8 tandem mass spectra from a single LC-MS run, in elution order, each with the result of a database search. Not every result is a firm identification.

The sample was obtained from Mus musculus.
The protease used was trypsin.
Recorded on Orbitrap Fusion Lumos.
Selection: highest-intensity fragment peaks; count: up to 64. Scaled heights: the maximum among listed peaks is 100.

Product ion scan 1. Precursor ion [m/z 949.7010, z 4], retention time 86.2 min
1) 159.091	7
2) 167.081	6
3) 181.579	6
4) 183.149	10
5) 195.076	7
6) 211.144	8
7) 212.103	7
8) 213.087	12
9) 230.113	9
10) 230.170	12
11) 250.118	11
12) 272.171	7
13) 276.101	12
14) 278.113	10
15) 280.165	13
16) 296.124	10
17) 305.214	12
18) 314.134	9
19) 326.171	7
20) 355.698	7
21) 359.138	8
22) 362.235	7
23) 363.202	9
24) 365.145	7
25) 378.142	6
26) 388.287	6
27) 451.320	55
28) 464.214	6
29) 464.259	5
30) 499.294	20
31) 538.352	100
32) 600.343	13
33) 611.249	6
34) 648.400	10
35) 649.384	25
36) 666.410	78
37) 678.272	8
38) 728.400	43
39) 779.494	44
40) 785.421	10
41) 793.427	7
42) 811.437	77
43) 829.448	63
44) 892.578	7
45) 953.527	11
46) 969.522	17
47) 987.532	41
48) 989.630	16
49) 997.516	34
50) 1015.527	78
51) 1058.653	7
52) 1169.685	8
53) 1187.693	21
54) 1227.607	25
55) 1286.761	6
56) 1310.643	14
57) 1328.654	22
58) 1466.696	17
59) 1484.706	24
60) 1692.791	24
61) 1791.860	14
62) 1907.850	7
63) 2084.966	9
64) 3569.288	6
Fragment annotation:
451.320 → y1
538.352 → y2
666.410 → y3
779.494 → y4
892.578 → y5
989.630 → y6
362.235 → b1
499.294 → b2
600.343 → b3
728.400 → b4
829.448 → b5
1015.527 → b6
1227.607 → b8
1328.654 → b9
1907.850 → b14
648.400 → y3-H2O
649.384 → y3-NH3
1058.653 → y7-H3PO4
1187.693 → y8-H3PO4
1286.761 → y9-H3PO4
355.698 → b4-H2O++
811.437 → b5-H2O
997.516 → b6-H2O
1310.643 → b9-H2O
1484.706 → b11-H3PO4
2084.966 → b16-H3PO4
987.532 → a6
183.149 → internal-PL-CO
211.144 → internal-PL
212.103 → internal-TQ-H2O
213.087 → internal-PD
230.113 → internal-TQ
276.101 → internal-M[Oxidation]Q
296.124 → internal-PDT-H2O
314.134 → internal-PDT
326.171 → internal-PEV
378.142 → internal-S[Phospho]PL
159.091 → immonium W
305.214 → whole tag
First choice: [TMTpro]-GHTQTWPDTSS[Phospho]PEVM[Oxidation]QTQVES[Phospho]PLLQSK[TMTpro]
Certainty: 0.80
Alternatives: [TMTpro]-GHTQTWPDTS[Phospho]SPEVM[Oxidation]QTQVES[Phospho]PLLQSK[TMTpro] [0.20]
Protein's organism: Mus musculus | Neutral mass: 3794.775 Da

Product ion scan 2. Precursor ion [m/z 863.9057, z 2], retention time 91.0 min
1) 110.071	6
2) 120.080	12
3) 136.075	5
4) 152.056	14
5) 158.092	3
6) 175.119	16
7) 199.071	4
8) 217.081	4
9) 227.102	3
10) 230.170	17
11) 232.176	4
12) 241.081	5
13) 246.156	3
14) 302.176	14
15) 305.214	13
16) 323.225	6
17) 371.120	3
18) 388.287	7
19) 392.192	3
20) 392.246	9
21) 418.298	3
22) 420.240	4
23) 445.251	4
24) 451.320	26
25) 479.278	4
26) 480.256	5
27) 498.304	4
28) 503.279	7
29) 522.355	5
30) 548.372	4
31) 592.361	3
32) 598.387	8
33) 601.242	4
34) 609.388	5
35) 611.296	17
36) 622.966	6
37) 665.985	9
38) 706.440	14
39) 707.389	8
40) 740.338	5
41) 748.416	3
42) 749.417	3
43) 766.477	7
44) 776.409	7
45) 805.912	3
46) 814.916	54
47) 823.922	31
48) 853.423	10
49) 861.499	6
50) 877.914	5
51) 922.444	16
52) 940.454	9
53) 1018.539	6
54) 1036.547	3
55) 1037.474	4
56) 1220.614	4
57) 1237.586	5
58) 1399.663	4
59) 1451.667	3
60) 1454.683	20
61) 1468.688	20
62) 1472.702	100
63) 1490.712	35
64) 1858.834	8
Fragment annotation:
175.119 → y1
246.156 → y2
480.256 → y4
611.296 → y5
740.338 → y6
853.423 → y7
392.246 → b1
479.278 → b2
592.361 → b3
707.389 → b4
158.092 → y1-NH3
392.192 → y3-NH3
922.444 → y8-H3PO4
1037.474 → y9-H3PO4
1237.586 → y11-H3PO4
776.409 → b5-H3PO4
1018.539 → b7-H3PO4
1220.614 → b9-H3PO4
814.916 → precursor-H3PO4++
136.075 → immonium Y
305.214 → whole tag
First choice: [TMTpro]-SSLDS[Phospho]IEMAYAR
Certainty: 0.99
Alternatives: none
Molecular formula: C64[13C]7H117N16[15N]2O27PS | Monoisotopic mass: 1725.7969 Da | Explained intensity: 30% | Bond coverage: 10 of 11 | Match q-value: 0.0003 | Protein's organism: Mus musculus | Neutral mass: 1725.797 Da | Order taken from the database: A9-Y10

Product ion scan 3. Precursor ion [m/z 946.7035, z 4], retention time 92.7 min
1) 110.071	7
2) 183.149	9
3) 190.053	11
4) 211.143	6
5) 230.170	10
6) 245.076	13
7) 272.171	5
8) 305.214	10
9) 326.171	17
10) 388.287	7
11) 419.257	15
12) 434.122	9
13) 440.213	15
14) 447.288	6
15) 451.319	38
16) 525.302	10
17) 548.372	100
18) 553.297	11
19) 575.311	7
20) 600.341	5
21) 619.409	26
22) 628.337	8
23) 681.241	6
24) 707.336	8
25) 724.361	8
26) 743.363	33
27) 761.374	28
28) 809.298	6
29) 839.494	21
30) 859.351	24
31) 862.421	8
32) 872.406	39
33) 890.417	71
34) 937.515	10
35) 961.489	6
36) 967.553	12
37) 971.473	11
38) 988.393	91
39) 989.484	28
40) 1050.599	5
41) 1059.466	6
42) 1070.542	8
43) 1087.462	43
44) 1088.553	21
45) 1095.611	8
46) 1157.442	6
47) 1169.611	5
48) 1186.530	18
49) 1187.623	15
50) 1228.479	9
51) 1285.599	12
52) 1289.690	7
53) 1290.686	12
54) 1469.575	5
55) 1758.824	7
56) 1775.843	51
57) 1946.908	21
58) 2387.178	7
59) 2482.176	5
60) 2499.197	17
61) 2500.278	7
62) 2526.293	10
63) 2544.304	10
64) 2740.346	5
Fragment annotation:
451.319 → y1
548.372 → y2
619.409 → y3
839.494 → y5
967.553 → y6
1095.611 → y7
1289.690 → y9
1775.843 → y13
1946.908 → y15
2499.197 → y20
419.257 → b1
859.351 → b5
988.393 → b6
1087.462 → b7
1186.530 → b8
1285.599 → b9
1758.824 → y13-NH3
2482.176 → y20-NH3
575.311 → b3-H3PO4
761.374 → b5-H3PO4
890.417 → b6-H3PO4
989.484 → b7-H3PO4
1088.553 → b8-H3PO4
1187.623 → b9-H3PO4
1059.466 → a7
183.149 → internal-PL-CO
211.143 → internal-PL
245.076 → internal-DE
326.171 → internal-PLD
440.213 → internal-PLDN
553.297 → internal-PLDNL
681.241 → internal-PNC[Carbamidomethyl]DGH
110.071 → immonium H
305.214 → whole tag
First choice: [TMTpro]-NSS[Phospho]ADEVVVPLDNLGNPNC[Carbamidomethyl]DGHQQGYAPK[TMTpro]
Certainty: 0.50
Alternatives: [TMTpro]-NS[Phospho]SADEVVVPLDNLGNPNC[Carbamidomethyl]DGHQQGYAPK[TMTpro] [0.50]
Protein's organism: Mus musculus | Neutral mass: 3782.785 Da

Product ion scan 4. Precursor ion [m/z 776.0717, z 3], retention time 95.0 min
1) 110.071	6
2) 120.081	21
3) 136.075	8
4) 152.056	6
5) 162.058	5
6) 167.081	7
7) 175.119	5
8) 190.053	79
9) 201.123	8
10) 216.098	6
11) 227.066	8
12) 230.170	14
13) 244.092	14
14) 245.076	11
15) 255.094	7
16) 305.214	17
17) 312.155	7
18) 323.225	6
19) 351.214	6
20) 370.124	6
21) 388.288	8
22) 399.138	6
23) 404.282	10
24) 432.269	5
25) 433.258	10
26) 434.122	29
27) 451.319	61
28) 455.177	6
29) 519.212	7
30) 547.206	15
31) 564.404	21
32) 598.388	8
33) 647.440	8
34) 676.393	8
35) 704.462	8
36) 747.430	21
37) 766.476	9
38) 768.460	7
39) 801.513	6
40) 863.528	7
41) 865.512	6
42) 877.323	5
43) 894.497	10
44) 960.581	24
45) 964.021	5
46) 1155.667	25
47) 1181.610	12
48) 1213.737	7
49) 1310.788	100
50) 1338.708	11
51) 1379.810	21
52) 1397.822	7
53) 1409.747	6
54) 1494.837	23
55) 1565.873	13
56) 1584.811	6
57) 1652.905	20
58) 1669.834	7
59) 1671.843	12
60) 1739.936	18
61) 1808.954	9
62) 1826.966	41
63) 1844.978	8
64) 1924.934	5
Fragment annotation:
451.319 → y1
564.404 → y2
768.460 → y4
865.512 → y5
433.258 → y5++
404.282 → b1
676.393 → b4
747.430 → b5
894.497 → b6
1181.610 → b9
647.440 → y3-CH4SO
704.462 → y4-CH4SO
801.513 → y5-CH4SO
120.081 → immonium F
305.214 → whole tag
First choice: [TMTpro]-VTNGAFTGEIS[Phospho]PGM[Oxidation]IK[TMTpro]
Certainty: 0.98
Alternatives: none
Molecular formula: C87[13C]14H167N20[15N]4O33PS | Monoisotopic mass: 2325.1937 Da | Explained intensity: 25% | Bond coverage: 9 of 15 | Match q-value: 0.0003 | Protein's organism: Mus musculus | Neutral mass: 2325.193 Da | Order taken from the database: T2-G4, T7-E9, I10-S11, G13-M14

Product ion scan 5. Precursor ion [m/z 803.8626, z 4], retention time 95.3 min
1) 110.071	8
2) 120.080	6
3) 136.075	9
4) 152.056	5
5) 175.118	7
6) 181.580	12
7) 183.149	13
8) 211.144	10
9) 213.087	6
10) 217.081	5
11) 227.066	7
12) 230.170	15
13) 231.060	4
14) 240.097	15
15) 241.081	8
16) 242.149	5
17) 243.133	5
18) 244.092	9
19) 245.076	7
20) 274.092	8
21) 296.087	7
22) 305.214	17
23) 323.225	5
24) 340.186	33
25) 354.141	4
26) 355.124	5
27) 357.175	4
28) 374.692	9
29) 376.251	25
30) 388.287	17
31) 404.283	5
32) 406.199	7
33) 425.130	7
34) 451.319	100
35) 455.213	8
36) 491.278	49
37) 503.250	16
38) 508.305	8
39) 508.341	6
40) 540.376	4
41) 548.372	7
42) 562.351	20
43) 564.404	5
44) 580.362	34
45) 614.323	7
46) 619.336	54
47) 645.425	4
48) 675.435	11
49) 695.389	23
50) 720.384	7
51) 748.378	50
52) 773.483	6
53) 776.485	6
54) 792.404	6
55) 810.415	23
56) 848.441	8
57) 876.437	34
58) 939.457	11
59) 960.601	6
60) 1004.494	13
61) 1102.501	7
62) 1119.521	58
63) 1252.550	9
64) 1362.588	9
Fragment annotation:
451.319 → y1
580.362 → y2
695.389 → y3
810.415 → y4
939.457 → y5
376.251 → b1
491.278 → b2
619.336 → b3
748.378 → b4
876.437 → b5
1004.494 → b6
1119.521 → b7
562.351 → y2-H2O
792.404 → y4-H2O
1252.550 → y8-H3PO4
1102.501 → b7-NH3
720.384 → a4
848.441 → a5
183.149 → internal-PL-CO
211.144 → internal-PL
213.087 → internal-DP
217.081 → internal-DE-CO
227.066 → internal-DE-H2O
231.060 → internal-DD
242.149 → internal-LQ
243.133 → internal-LE
244.092 → internal-DQ
245.076 → internal-DE
340.186 → internal-PLE
406.199 → internal-LEY
455.213 → internal-DPLE
503.250 → internal-PLEY
136.075 → immonium Y
305.214 → whole tag
First choice: [TMTpro]-ADQEQQDPLEYLQS[Phospho]DEEDDEK[TMTpro]
Certainty: 0.98
Alternatives: none
Molecular formula: C119[13C]14H205N28[15N]4O57P | Monoisotopic mass: 3211.4215 Da | Explained intensity: 75% | Bond coverage: 12 of 20 | Protein's organism: Mus musculus | Neutral mass: 3211.421 Da | Order taken from the database: P8-E16

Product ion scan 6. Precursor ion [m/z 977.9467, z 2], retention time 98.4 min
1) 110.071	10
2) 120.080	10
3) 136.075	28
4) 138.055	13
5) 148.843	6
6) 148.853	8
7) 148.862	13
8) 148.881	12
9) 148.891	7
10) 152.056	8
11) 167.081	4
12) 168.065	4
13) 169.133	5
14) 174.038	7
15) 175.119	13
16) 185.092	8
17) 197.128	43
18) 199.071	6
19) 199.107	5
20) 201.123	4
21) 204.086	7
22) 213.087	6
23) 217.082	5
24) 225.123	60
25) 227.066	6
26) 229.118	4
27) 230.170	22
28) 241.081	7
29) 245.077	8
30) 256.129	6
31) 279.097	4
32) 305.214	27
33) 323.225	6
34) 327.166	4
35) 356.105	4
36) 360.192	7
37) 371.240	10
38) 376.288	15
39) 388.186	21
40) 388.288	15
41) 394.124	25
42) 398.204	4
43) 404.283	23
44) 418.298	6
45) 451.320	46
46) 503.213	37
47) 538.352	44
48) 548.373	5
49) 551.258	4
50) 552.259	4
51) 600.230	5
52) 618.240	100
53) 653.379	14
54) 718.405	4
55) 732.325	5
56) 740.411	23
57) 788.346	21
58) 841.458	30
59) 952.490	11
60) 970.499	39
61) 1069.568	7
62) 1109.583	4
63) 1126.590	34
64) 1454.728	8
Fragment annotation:
451.320 → y1
538.352 → y2
653.379 → y3
740.411 → y4
841.458 → y5
970.499 → y6
1069.568 → y7
1126.590 → y8
952.490 → y6-H2O
225.123 → b2-H3PO4
388.186 → b3-H3PO4
503.213 → b4-H3PO4
618.240 → b5-H3PO4
788.346 → b7-H3PO4
201.123 → internal-DL-CO
229.118 → internal-DL
279.097 → internal-YD
394.124 → internal-YDD
136.075 → immonium Y
305.214 → whole tag
First choice: [Acetyl]-S[Phospho]LYDDLGVETSDSK[TMTpro]
Certainty: 0.99
Alternatives: none
Molecular formula: C74[13C]7H129N16[15N]2O35P | Monoisotopic mass: 1953.8781 Da | Explained intensity: 60% | Bond coverage: 8 of 13 | Protein's organism: Mus musculus | Neutral mass: 1953.879 Da | Order taken from the database: S1-L6

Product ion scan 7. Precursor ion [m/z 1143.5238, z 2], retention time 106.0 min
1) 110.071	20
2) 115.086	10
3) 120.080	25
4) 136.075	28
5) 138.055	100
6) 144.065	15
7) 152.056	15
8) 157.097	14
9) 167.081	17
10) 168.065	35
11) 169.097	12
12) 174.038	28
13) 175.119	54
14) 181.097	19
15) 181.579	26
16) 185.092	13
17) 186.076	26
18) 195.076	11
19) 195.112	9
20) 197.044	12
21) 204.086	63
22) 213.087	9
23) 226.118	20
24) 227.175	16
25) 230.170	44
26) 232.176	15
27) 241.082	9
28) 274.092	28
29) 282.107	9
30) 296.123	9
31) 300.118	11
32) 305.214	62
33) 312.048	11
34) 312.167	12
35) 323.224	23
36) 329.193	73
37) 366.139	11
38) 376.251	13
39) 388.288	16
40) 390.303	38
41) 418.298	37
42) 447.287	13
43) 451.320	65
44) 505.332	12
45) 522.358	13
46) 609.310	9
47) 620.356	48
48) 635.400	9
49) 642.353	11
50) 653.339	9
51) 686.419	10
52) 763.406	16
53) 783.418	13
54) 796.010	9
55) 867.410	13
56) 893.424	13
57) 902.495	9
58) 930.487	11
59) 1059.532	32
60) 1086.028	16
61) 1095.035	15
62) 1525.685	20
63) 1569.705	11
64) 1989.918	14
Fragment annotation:
175.119 → y1
329.193 → y3
418.298 → b1
505.332 → b2
620.356 → b3
783.418 → b4
930.487 → b5
1059.532 → b6
312.167 → y3-NH3
653.339 → y7-H3PO4
390.303 → a1
902.495 → a5
120.080 → immonium F
136.075 → immonium Y
305.214 → whole tag
First choice: [TMTpro]-ISDYFEFAGGSGPGTS[Phospho]PGR
Certainty: 0.90
Alternatives: [TMTpro]-ISDYFEFAGGSGPGT[Phospho]SPGR [0.05]
Molecular formula: C92[13C]7H146N23[15N]2O35P | Monoisotopic mass: 2285.0326 Da | Explained intensity: 33% | Bond coverage: 8 of 18 | Protein's organism: Mus musculus | Neutral mass: 2285.033 Da | Order taken from the database: F7-S16, P17-G18

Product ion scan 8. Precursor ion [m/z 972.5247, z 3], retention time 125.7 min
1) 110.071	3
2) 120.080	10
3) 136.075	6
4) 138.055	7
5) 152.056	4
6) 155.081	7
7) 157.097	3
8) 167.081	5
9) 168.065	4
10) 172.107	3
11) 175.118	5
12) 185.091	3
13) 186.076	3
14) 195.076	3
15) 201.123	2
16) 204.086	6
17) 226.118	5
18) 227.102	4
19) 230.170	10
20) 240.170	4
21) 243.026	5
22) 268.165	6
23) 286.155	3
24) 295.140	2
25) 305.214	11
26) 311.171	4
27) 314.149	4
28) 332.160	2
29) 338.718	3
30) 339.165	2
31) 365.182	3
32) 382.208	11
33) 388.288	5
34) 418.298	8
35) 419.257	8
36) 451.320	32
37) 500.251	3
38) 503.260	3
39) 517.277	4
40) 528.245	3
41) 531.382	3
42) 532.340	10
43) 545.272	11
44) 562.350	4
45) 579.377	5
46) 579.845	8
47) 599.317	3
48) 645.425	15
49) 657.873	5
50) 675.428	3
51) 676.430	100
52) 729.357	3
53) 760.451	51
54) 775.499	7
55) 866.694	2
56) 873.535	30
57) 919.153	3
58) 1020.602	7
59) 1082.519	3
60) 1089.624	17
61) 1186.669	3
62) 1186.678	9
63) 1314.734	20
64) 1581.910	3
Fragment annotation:
451.320 → y1
579.377 → y2
676.430 → y3
338.718 → y3++
775.499 → y4
419.257 → b1
532.340 → b2
645.425 → b3
760.451 → b4
873.535 → b5
1020.602 → b6
562.350 → y2-NH3
1089.624 → b7-H3PO4
1186.678 → b8-H3PO4
1314.734 → b9-H3PO4
155.081 → internal-PG
157.097 → internal-PS-CO
167.081 → internal-PS-H2O
185.091 → internal-PS
226.118 → internal-PQ
268.165 → internal-PGL
339.165 → internal-PSPG
382.208 → internal-PGLN
545.272 → internal-PGLNY
120.080 → immonium F
136.075 → immonium Y
305.214 → whole tag
First choice: [TMTpro]-NLLDLFS[Phospho]PQPSPGLNYVPQK[TMTpro]
Certainty: 0.99
Alternatives: none
Molecular formula: C119[13C]14H210N27[15N]4O39P | Monoisotopic mass: 2914.5491 Da | Explained intensity: 73% | Bond coverage: 10 of 19 | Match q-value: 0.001 | Protein's organism: Mus musculus | Neutral mass: 2914.552 Da | Order taken from the database: S7-Y16